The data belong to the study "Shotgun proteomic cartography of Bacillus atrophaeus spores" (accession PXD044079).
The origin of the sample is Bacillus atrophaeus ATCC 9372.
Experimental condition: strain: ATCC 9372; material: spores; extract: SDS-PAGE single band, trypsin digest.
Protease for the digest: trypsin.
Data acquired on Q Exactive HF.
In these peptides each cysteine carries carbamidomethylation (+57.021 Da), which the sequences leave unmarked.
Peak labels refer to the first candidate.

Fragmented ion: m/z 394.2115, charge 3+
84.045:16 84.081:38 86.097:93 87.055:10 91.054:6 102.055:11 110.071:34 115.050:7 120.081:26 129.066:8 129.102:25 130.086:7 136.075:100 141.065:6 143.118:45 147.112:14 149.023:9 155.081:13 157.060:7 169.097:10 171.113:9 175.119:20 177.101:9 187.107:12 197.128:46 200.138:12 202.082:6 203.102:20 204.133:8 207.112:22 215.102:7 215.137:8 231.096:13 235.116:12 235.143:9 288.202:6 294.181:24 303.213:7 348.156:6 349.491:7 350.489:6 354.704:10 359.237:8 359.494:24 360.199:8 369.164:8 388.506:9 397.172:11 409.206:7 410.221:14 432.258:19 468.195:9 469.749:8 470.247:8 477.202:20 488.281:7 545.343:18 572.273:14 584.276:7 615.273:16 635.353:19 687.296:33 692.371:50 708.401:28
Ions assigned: y1 +K 147.112, y2 +R 303.213, y3 +E 432.258, y4 +I 545.343, y5 +Y 708.401, y5++ 354.704, y7++ +TE 469.749, y1-H2O 129.102, y1-NH3 130.086, y6-H2O++ 410.221, a1 102.055, a2 215.137, imm(E-H2O) 84.045, imm(K-NH3) 84.081, imm(L/I) 86.097, imm(Y) 136.075, y7++ isotope 470.247
Interpretation: ELTEYIERK (confident, 99%)
Calculated mass: 1179.6136 Da; Precursor mass error: -0.7 ppm; Bonds covered: 6 of 8; Source protein: Pyruvate oxidase (BATR1942_20900, A0ABN3ZHM6); Location: 320-328; Taxon: Bacillus atrophaeus; Precursor neutral mass: 1179.613 Da; Order not fixed by the main ion series: E1-L2, T3-E4